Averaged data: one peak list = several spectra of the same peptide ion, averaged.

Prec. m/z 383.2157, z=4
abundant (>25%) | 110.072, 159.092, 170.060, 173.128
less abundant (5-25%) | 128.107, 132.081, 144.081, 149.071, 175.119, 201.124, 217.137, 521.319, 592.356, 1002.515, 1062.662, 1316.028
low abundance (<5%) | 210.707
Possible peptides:
* SIWMIGLHAFAKR, fairly confident, 90%
Mods: none
Chemical formula: C72H112N20O15S
Share of listed intensity explained: 64%
Bond coverage: 4 of 12
Protein: NADH-quinone oxidoreductase subunit I (nuoI, P0AFD6)
Location: 16-28
Protein's organism: Escherichia coli
Matched peaks:
imm. H	110.072
imm. W	159.092
a2	173.128
y1	175.119
b2	201.124
y4	521.319
y5	592.356

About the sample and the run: Species of origin: Escherichia coli. Peptides were fragmented with HCD.